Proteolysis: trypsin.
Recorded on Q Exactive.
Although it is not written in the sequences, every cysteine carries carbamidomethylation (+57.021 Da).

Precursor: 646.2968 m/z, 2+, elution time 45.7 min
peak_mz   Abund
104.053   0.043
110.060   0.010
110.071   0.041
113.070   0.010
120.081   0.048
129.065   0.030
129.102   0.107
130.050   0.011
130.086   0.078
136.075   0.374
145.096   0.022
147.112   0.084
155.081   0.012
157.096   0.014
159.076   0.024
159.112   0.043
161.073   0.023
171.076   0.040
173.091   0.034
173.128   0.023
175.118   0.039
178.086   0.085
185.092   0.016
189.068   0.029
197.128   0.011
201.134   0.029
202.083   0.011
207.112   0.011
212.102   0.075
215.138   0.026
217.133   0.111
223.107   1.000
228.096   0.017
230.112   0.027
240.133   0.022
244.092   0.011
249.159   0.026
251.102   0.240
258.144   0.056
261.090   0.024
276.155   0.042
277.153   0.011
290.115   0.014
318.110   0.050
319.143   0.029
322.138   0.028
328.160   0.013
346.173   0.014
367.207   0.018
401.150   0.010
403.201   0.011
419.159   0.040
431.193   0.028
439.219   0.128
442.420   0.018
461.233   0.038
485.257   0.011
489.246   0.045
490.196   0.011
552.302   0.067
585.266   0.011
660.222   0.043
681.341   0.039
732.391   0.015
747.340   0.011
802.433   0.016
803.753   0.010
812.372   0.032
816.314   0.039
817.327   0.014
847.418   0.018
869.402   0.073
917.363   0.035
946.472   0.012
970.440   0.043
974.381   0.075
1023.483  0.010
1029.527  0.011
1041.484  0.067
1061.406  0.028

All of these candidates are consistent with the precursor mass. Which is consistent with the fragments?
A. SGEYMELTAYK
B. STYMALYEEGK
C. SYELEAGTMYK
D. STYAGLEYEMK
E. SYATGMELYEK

E, namely SYATGMELYEK.

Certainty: high, 99%
Fragment ions:
  147.112 y1
  276.155 y2
  439.219 y3
  552.302 y4
  681.341 y5
  812.372 y6
  869.402 y7
  970.440 y8
  1041.484 y9
  251.102 b2
  322.138 b3
  129.102 y1-H2O
  130.086 y1-NH3
  258.144 y2-H2O
  1023.483 y9-H2O
  223.107 a2
  145.096 int(AT-CO)
  155.081 int(AT-H2O)
  159.076 int(TG)
  161.073 int(GM-CO)
  173.091 int(AT)
  189.068 int(GM)
  212.102 int(ATG-H2O)
  230.112 int(ATG)
  249.159 int(LY-CO)
  261.090 int(ME)
  277.153 int(LY)
  290.115 int(TGM)
  318.110 int(GME)
  419.159 int(TGME)
  431.193 int(GMEL)
  104.053 M immonium
  136.075 Y immonium